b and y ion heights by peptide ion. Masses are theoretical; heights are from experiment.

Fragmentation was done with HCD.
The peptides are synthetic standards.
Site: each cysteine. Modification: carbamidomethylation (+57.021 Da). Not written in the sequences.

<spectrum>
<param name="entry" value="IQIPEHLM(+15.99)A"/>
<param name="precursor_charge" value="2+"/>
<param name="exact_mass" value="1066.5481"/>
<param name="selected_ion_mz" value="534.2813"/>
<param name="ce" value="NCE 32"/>
<mz_array>237.0903 242.1499 350.1744 355.2340 487.2333 616.2759 713.3287 826.4128 954.4713</mz_array>
<intensity_array>30 1000 40 60 190 40 730 360 30</intensity_array>
<ion>"y2" "b2" "y3" "b3" "y4" "y5" "y6" "y7" "y8"</ion>
</spectrum>

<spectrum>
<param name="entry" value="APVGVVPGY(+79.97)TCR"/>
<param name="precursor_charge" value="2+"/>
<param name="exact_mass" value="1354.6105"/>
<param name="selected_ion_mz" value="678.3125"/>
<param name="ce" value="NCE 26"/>
<mz_array>169.0972 268.1656 325.1870 417.1542 424.2554 466.6884 523.3239 594.2676 642.7939 736.2484 833.3011 932.3696 1031.4380 1088.4595 1187.5278</mz_array>
<intensity_array>90 70 70 40 270 20 400 10 110 30 1000 330 50 220 70</intensity_array>
<ion>"b2" "b3" "b4" "y6^2" "b5" "y7^2" "b6" "y10^2" "y11^2" "y5" "y6" "y7" "y8" "y9" "y10"</ion>
</spectrum>

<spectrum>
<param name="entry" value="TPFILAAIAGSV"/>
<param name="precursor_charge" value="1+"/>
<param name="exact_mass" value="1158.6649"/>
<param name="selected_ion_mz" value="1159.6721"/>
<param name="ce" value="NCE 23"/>
<mz_array>459.2602 572.3442 588.3351 643.3813 701.4192 714.4185 814.5033 827.5026 898.5397 955.5612 1042.5931</mz_array>
<intensity_array>80 170 50 350 40 790 30 1000 740 280 370</intensity_array>
<ion>"b4" "b5" "y7" "b6" "y8" "b7" "y9" "b8" "b9" "b10" "b11"</ion>
</spectrum>

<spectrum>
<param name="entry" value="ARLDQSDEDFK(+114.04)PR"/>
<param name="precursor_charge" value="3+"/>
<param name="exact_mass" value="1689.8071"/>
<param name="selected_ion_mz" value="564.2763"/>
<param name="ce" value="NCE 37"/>
<mz_array>175.1190 228.1455 228.6319 272.1717 292.6612 331.1927 341.2296 456.2565 514.3096 584.3151 661.3780 671.3471 776.4050 786.3741 905.4476 915.4166 1020.4745 1030.4436 1107.5065 1177.5120</mz_array>
<intensity_array>220 110 20 1000 30 30 40 770 400 390 710 150 510 590 230 90 120 330 40 40</intensity_array>
<ion>"y1" "b2" "b4^2" "y2" "b5^2" "y4^2" "b3" "b4" "y3" "b5" "y4" "b6" "y5" "b7" "y6" "b8" "y7" "b9" "y8" "b10"</ion>
</spectrum>

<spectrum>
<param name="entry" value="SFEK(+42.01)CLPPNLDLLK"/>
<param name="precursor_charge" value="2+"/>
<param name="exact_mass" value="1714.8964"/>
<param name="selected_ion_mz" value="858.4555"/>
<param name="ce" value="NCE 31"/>
<mz_array>147.1128 235.1077 260.1969 364.1503 373.2809 455.2738 488.3079 534.2559 694.2865 715.4349 807.3705 812.4876 909.5404 1022.6245 1182.6552 1352.7606</mz_array>
<intensity_array>30 60 20 50 10 20 20 80 50 30 20 100 1000 130 130 30</intensity_array>
<ion>"y1" "b2" "y2" "b3" "y3" "y8^2" "y4" "b4" "b5" "y6" "b6" "y7" "y8" "y9" "y10" "y11"</ion>
</spectrum>

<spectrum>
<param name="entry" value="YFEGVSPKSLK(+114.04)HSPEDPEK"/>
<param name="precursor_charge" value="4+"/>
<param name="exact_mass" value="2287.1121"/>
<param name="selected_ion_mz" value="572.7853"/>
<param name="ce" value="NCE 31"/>
<mz_array>147.1128 187.1077 276.1554 311.1390 357.6689 373.2082 401.1849 440.1816 469.7143 488.2351 498.2453 535.9459 564.9565 597.9794 616.9865 647.3253 660.0007 690.8413 709.0235 714.3304 744.3857 754.8888 801.3625 803.4152 846.9312 896.4654 924.9761 938.4214 989.4974</mz_array>
<intensity_array>190 10 40 250 20 1000 20 30 60 50 100 60 90 30 300 30 690 40 460 270 20 20 170 680 250 50 210 60 40</intensity_array>
<ion>"y1" "y3^2" "y2" "b2" "y6^2" "y3" "y7^2" "b3" "y8^2" "y4" "b9^2" "y13^3" "y14^3" "y15^3" "y16^3" "y10^2" "y17^3" "y11^2" "y18^3" "y6" "b12^2" "y12^2" "y7" "y13^2" "y14^2" "y15^2" "y16^2" "y8" "y17^2"</ion>
</spectrum>

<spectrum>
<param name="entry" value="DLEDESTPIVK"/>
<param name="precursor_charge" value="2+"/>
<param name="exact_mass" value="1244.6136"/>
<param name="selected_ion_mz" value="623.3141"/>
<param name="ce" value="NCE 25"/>
<mz_array>147.1128 229.1183 246.1812 358.1609 359.2653 387.2238 456.3181 473.1878 509.2586 557.3657 565.8006 602.2304 644.3978 689.2625 773.4404 790.3101 888.4673 1017.5099 1099.5154</mz_array>
<intensity_array>180 880 100 270 10 10 460 120 110 190 30 90 500 30 320 30 1000 860 20</intensity_array>
<ion>"y1" "b2" "y2" "b3" "y3" "y7^2" "y4" "b4" "y9^2" "y5" "y10^2" "b5" "y6" "b6" "y7" "b7" "y8" "y9" "b10"</ion>
</spectrum>